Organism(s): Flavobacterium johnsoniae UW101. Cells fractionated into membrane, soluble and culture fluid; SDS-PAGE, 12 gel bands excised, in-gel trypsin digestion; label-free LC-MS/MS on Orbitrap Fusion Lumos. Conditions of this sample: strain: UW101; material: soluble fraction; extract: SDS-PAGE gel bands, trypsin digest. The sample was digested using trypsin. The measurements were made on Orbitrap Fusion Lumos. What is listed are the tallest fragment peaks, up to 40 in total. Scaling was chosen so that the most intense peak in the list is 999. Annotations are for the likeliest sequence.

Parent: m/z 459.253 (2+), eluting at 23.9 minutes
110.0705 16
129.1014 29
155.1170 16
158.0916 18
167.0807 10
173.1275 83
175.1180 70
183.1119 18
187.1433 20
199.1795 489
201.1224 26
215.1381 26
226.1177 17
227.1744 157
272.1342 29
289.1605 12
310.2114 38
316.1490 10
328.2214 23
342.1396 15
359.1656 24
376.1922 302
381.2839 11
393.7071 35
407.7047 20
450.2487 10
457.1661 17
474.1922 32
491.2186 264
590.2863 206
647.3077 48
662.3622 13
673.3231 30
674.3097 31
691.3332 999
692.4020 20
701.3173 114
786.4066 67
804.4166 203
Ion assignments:
175.1180: y1 +R
289.1605: y2 +N
376.1922: y3 +S
491.2186: y4 +D
590.2863: y5 +V
691.3332: y6 +T
804.4166: y7 +L
227.1744: b2 +IL
328.2214: b3 +T
158.0916: y1-NH3
272.1342: y2-NH3
359.1656: y3-NH3
474.1922: y4-NH3
673.3231: y6-H2O
674.3097: y6-NH3
786.4066: y7-H2O
393.7071: y7-H2O²⁺
310.2114: b3-H2O
199.1795: a2
450.2487: precursor-H2O²⁺
173.1275: int(TV-CO)
183.1119: int(TV-H2O)
187.1433: int(LT-CO)
201.1224: int(TV)
215.1381: int(LT)
316.1490: int(TVD)
Match: ILTVDSNR (very strong)
Chemical formula: C38H68N12O14 | Monoisotopic mass: 916.4978 Da | Cleavages seen: 7 of 7 | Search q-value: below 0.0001 | From protein: Nucleoid-associated protein (Fjoh_4924, A5FA46) | Species: Flavobacterium johnsoniae | Neutral mass: 916.491 Da | Residues the ladder does not order: none